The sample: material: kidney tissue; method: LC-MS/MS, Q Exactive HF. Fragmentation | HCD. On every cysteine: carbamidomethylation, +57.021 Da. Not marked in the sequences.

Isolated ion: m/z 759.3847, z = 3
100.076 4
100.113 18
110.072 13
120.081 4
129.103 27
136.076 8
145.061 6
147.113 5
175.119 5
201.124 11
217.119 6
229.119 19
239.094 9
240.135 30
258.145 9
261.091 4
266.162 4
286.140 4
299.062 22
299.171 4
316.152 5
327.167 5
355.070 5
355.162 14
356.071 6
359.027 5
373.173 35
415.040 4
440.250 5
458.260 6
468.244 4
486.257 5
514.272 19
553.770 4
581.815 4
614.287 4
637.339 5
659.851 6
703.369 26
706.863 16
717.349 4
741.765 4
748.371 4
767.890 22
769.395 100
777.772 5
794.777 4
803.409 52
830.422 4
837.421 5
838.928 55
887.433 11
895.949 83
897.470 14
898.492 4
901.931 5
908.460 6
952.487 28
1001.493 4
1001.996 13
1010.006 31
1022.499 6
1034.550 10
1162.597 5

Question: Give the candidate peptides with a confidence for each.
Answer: GSLDLNAAESGVQHKPSAPQGGR
Chance of being right: 0.99

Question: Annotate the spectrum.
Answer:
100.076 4 ?
100.113 18 ?
110.072 13 H immonium
120.081 4 ?
129.103 27 ?
136.076 8 ?
145.061 6 b2
147.113 5 ?
175.119 5 y1
201.124 11 internal SL
217.119 6 ?
229.119 19 internal LD
239.094 9 ?
240.135 30 b3-H2O
258.145 9 b3
261.091 4 ?
266.162 4 internal HK
286.140 4 ?
299.062 22 ?
299.171 4 internal LNA
316.152 5 internal SLD
327.167 5 ?
355.070 5 ?
355.162 14 b4-H2O
356.071 6 ?
359.027 5 ?
373.173 35 b4
415.040 4 ?
440.250 5 ?
458.260 6 a5
468.244 4 b5-H2O
486.257 5 b5
514.272 19 y5
553.770 4 ?
581.815 4 ?
614.287 4 ?
637.339 5 ?
659.851 6 y13²⁺
703.369 26 y14²⁺
706.863 16 ?
717.349 4 ?
741.765 4 ?
748.371 4 ?
767.890 22 y15²⁺
769.395 100 y8
777.772 5 ?
794.777 4 ?
803.409 52 y16²⁺
830.422 4 y17-NH3²⁺
837.421 5 b17-H2O²⁺
838.928 55 y17²⁺
887.433 11 y18-NH3²⁺
895.949 83 y18²⁺
897.470 14 ?
898.492 4 ?
901.931 5 ?
908.460 6 ?
952.487 28 y19²⁺
1001.493 4 y20-NH3²⁺
1001.996 13 ?
1010.006 31 y20²⁺
1022.499 6 ?
1034.550 10 y10
1162.597 5 ?

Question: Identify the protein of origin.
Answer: Ras-related protein Rab-14 (RAB14, P61106), residues 179 to 201.

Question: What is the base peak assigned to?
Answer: m/z 769.395 is assigned as y8, that is, the last 8 residues (PSAPQGGR), charge 1+.

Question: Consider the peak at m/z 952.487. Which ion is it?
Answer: The ion observed at m/z 952.487 is y19²⁺. It represents the last 19 residues (LNAAESGVQHKPSAPQGGR), charge 2+.

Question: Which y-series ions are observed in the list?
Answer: y1, y5, y8, y10, y13, y14, y15, y16, y17, y18, y19 and y20.